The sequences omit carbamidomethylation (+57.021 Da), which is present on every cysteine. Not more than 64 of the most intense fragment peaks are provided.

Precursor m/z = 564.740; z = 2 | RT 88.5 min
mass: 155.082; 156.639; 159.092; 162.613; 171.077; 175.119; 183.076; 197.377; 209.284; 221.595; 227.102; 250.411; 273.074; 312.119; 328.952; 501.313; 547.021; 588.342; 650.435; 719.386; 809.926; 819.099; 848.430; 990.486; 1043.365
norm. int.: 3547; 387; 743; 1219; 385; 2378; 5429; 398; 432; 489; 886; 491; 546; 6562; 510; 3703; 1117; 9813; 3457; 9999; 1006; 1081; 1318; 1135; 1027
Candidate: [Acetyl]-S[Phospho]AEMSGGVIR
Probability correct: 99%
Modifications: acetylation on the N-terminus and phosphorylation on S1; Chemical formula: C42H74N13O19PS; Matched intensity: 68%; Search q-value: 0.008; Protein match: Splicing factor, arginine/serine-rich 1 (LOC113058267, A0A6P6LB86)
Ions assigned:
175.119,y1 +R
501.313,y5
588.342,y6 +S
719.386,y7 +M
848.430,y8 +E
183.076,b2-H3PO4
312.119,b3-H3PO4

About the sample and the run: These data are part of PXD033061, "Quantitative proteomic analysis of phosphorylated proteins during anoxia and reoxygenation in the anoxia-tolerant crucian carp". Sample: Carassius carassius. Conditions of this sample: material: brain; extract: phosphopeptides (TiO2 enrichment). Protein digestion was performed with trypsin. Measurements were performed with Q Exactive as the instrument.